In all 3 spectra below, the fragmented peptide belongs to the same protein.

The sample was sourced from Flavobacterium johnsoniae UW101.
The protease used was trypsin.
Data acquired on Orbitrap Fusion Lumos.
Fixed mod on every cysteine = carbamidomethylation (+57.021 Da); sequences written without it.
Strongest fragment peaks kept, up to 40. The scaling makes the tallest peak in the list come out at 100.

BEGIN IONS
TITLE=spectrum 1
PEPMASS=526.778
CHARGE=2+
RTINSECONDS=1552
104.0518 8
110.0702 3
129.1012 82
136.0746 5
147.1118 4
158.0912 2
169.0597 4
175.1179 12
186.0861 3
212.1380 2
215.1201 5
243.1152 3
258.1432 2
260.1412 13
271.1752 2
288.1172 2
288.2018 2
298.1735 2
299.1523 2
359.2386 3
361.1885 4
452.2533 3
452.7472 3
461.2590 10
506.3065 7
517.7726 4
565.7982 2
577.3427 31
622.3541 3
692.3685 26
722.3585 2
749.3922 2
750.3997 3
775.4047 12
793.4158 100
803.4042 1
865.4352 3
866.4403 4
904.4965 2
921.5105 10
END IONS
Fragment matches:
- y1, 175.1179
- y2, 288.2018
- y3, 359.2386
- y4, 506.3065
- y5, 577.3427
- y6, 692.3685
- y7, 793.4158
- y8, 921.5105
- y8^2, 461.2590
- b2, 260.1412
- b3, 361.1885
- y1-17, 158.0912
- y2-17, 271.1752
- y7-18, 775.4047
- y8-18^2, 452.2533
- y8-17^2, 452.7472
- b2-17, 243.1152
- precursor-18^2, 517.7726
- int(TDA), 288.1172
- imm(M), 104.0518
Possible sequences:
1) MKTDAFALR | high, 99%

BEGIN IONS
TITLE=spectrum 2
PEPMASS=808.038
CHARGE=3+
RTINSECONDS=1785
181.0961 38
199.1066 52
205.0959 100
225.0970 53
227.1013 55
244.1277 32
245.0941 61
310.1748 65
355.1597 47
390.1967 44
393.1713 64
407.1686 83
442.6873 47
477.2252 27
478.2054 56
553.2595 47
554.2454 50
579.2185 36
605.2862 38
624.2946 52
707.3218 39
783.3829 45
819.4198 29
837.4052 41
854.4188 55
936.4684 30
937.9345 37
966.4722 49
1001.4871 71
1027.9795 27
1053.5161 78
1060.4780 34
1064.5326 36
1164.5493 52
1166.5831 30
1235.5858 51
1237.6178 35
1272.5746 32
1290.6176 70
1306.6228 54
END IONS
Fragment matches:
- y2, 310.1748
- y4, 554.2454
- y6, 783.3829
- y7, 854.4188
- y8, 1001.4871
- y9, 1164.5493
- y10, 1235.5858
- y11, 1306.6228
- y17^2, 937.9345
- b2, 205.0959
- int(PM(ox)GYGG), 579.2185
Possible sequences:
1) FGVPM(ox)GYGGPHAAYFATKDEYK | high, 99%

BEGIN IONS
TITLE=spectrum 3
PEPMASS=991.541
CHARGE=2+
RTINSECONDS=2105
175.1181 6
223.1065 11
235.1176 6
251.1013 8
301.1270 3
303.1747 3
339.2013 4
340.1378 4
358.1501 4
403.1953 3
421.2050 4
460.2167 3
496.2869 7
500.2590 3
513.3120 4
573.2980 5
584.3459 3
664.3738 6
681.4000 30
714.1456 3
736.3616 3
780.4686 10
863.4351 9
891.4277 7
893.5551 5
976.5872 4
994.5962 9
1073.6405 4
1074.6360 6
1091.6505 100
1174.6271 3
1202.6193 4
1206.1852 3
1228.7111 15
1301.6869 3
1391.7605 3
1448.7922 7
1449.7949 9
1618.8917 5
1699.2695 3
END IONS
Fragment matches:
- y1, 175.1181
- y2, 303.1747
- y4, 513.3120
- y5, 584.3459
- y6, 681.4000
- y7, 780.4686
- y8, 893.5551
- y9, 994.5962
- y10, 1091.6505
- y11, 1228.7111
- y12, 1391.7605
- y13, 1448.7922
- y15, 1618.8917
- b2, 251.1013
- b4, 421.2050
- b8, 891.4277
- b11, 1202.6193
- b12, 1301.6869
- y4-17, 496.2869
- y6-17, 664.3738
- y9-18, 976.5872
- y10-18, 1073.6405
- y10-17, 1074.6360
- b4-18, 403.1953
- b6-18, 573.2980
- b7-18, 736.3616
- a2, 223.1065
- a8, 863.4351
- int(HP), 235.1176
- int(YH), 301.1270
- int(PIQ), 339.2013
- int(GYH), 358.1501
- y13 iso1, 1449.7949
Possible sequences:
1) SYIGLGYHPTIVPAPIQR | high, 99%

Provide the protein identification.
Glycine dehydrogenase (decarboxylating) (gcvP, A5FMT0).

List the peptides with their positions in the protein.
MKTDAFALR (1-9), SYIGLGYHPTIVPAPIQR (75-92), FGVPMGYGGPHAAYFATKDEYK (269-290).

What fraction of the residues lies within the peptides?
Of 949 residues, they cover 49 (5%).